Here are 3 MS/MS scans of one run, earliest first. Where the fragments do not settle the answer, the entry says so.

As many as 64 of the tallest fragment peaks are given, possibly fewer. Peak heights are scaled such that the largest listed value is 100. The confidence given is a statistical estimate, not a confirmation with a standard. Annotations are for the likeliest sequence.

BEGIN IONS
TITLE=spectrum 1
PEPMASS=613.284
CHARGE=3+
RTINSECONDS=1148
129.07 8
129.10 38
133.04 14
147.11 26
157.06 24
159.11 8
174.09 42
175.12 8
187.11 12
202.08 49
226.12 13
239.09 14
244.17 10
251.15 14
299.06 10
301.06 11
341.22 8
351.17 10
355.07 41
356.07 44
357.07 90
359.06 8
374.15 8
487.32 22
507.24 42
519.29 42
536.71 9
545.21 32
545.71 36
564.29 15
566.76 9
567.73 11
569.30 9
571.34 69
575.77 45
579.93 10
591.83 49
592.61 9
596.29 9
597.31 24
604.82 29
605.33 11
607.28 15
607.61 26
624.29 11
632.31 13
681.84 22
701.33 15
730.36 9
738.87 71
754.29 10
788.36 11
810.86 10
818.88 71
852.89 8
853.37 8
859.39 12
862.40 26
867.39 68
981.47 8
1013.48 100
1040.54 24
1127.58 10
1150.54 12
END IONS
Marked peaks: y1 = 175.12; y6 = 701.33; y6++ = 351.17; y7 = 788.36; y9 = 1013.48; y9++ = 507.24; y10 = 1150.54; y10++ = 575.77; y11++ = 632.31; y12++ = 681.84; y13++ = 738.87; y14++ = 818.88; y15++ = 862.40; b2 = 202.08; y10-H2O++ = 566.76; y13-NH3++ = 730.36; a2 = 174.09; precursor-H2O+++ = 607.28; precursor-NH3+++ = 607.61; C[+57.0215]NV internal = 374.15; immonium C(cam) = 133.04
Peptide call: NSC[+57.0215]NVLHPQSPNNSNR
Match confidence: confident
Modifications: carbamidomethylation on C3
Taxon: Homo sapiens

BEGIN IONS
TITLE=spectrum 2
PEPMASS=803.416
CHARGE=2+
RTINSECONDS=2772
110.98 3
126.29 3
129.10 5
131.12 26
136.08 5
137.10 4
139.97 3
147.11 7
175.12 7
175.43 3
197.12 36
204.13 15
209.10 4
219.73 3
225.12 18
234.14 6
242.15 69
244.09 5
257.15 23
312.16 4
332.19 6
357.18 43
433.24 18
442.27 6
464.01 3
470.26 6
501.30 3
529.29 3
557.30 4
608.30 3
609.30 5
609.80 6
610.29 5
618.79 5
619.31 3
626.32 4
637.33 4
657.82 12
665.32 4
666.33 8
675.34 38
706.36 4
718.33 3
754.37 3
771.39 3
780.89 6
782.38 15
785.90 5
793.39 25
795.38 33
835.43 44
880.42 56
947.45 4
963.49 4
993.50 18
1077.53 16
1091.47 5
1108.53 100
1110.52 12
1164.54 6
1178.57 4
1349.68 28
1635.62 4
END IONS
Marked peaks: y1 = 147.11; y2 = 204.13; y3 = 332.19; y4 = 433.24; y6 = 706.36; y7 = 793.39; y8 = 880.42; y9 = 993.50; y10 = 1108.53; y11++ = 618.79; y12 = 1349.68; y12++ = 675.34; y1-H2O = 129.10; y5-NH3 = 529.29; y11-H2O++ = 609.80; y11-NH3++ = 610.29; LQ internal = 242.15; QD internal = 244.09; LQD internal = 357.18; LQDL internal = 470.26
Peptide call: VR[+0.9840]LQDLSSC[+57.0215]ITQGK
Match confidence: likely
Could also be: VRLQDLSSC[+57.0215]ITQGK selected as M+1, unlikely; VRLQ[+0.9840]DLSSC[+57.0215]ITQGK, unlikely
Taxon: Homo sapiens

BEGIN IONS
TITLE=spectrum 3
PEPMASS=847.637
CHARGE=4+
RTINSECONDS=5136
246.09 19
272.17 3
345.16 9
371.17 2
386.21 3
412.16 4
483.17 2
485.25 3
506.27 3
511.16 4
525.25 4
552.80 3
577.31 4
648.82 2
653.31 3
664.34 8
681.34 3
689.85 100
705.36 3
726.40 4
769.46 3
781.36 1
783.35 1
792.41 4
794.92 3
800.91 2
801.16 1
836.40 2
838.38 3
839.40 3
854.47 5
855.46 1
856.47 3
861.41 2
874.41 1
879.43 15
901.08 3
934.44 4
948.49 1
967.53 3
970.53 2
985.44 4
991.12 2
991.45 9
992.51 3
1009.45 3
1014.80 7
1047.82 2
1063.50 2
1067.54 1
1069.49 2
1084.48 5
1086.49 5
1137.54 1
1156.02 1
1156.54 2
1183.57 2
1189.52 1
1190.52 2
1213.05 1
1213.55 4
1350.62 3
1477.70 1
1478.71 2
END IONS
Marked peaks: y2 = 272.17; y4 = 506.27; y5 = 577.31; y6 = 664.34; y7 = 792.41; y8 = 879.43; y9 = 992.51; y13 = 1477.70; y21++ = 1156.02; y22++ = 1213.05; y24++ = 1350.62; y27+++ = 991.12; y28+++ = 1014.80; y29+++ = 1047.82; b2 = 246.09; b3 = 345.16; y8-H2O = 861.41; y22++ 13C = 1213.55; y13 13C = 1478.71
Peptide call: MNVAGDVFQNGESATHHNPDSWISQSASFPR selected as M+1
Match confidence: probable
Modifications: none
Taxon: Homo sapiens

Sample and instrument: Sample from Homo sapiens. Experimental condition: strain: U2OS; treatment: untreated; time: 0 h; extract: His10-SUMO-2 conjugate purification (denaturing). Protease for the digest: trypsin. Fragmentation method: HCD.